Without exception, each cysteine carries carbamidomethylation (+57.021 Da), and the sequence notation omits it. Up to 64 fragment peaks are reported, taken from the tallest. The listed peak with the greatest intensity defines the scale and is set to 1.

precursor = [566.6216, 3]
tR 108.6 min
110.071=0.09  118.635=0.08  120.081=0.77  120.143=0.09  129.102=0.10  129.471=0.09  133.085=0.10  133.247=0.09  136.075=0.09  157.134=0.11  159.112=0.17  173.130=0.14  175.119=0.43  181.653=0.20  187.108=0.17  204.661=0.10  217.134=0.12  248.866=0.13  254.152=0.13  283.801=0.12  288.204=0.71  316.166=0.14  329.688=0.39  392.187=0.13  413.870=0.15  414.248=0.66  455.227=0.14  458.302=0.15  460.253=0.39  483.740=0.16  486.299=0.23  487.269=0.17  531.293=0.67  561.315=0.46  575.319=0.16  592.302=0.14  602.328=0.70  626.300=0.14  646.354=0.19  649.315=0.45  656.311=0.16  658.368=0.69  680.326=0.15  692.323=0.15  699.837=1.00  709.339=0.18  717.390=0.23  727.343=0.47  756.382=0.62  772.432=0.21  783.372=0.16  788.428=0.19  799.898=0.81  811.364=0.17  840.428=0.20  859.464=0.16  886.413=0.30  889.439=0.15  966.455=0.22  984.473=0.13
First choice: VSITDAAMVAAATLADR with a sodium ion in place of a proton (+21.982 Da) (unlocalised), 0.90
Organism: Mycobacterium tuberculosis
Precursor neutral mass: 1696.843 Da
Peak labels:
m/z 159.112: a2
m/z 175.119: y1
m/z 187.108: b2
m/z 575.319: y5
m/z 646.354: y6
m/z 649.315: y13++
m/z 680.326: b7
m/z 699.837: y14++
m/z 717.390: y7
m/z 756.382: y15++
m/z 783.372: a8
m/z 788.428: y8
m/z 799.898: y16++
m/z 811.364: b8

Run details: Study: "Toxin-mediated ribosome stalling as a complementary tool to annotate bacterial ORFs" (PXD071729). Species of origin: Mycobacterium tuberculosis H37Rv. Proteins were cut into peptides with trypsin. Spectra from Orbitrap Eclipse.